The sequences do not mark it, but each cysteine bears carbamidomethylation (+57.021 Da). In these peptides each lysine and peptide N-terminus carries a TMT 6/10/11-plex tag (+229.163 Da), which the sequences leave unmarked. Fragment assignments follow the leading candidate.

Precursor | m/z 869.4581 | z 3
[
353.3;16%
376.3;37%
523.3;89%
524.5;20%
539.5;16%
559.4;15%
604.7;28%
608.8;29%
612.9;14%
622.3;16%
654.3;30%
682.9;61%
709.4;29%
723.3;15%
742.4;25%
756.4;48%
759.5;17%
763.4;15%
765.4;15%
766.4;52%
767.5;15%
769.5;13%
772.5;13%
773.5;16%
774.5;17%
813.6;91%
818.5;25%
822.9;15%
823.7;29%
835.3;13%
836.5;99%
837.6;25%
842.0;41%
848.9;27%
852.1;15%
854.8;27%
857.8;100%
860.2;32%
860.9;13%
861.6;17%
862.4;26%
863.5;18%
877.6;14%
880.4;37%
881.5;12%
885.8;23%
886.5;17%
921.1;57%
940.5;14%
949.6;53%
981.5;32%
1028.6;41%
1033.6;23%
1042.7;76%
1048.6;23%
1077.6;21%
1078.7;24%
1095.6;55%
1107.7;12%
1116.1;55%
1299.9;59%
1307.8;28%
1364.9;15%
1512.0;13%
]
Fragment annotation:
m/z 376.3: y1+ +K
m/z 523.3: y2+ +F
m/z 709.4: y3+ +W
m/z 766.4: y4+ +G
m/z 880.4: y5+ +N
m/z 981.5: y6+ +T
m/z 1095.6: y7+ +N
m/z 885.8: y13++
m/z 769.5: y18+++
m/z 836.5: b6+
m/z 1048.6: b8+ +PN[Deamidated]
m/z 604.7: b9++ +C
m/z 1307.8: b10+ +V
m/z 654.3: b10++
m/z 1364.9: b11+ +G
m/z 682.9: b11++
m/z 756.4: b12++ +F
m/z 813.6: b13++ +N
m/z 921.1: b15++ +TN
m/z 949.6: b16++ +G
m/z 1042.7: b17++ +W
m/z 1116.1: b18++ +F
m/z 1077.6: y7-H2O+
m/z 818.5: b6-H2O+
m/z 940.5: b16-H2O++
m/z 1033.6: b17-H2O++
m/z 622.3: b4+ or y8++
m/z 524.5: y2+ isotope
m/z 767.5: y4+ isotope
m/z 881.5: y5+ isotope
Peptide candidates:
  AHALTLPN[Deamidated]CVGFNTNGWFK (confidence 98%)
Mods: deamidation on N8 | Molecular formula: C114[13C]8H182N28[15N]2O31S | Calculated monoisotopic mass: 2605.3517 Da | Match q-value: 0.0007 | Organism: Paratrimastix pyriformis

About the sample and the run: Biological source: Paratrimastix pyriformis. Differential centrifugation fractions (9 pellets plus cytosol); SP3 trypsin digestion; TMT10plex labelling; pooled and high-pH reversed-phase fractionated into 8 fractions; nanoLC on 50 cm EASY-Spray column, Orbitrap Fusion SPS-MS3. Experimental condition: material: cells; tmt channels: differential centrifugation subcellular fractions (LOPIT). The digest was prepared with trypsin. Tandem mass spectra were obtained on Orbitrap Fusion by means of CID fragmentation. MS2 resolution: low (0.5 m/z tolerance).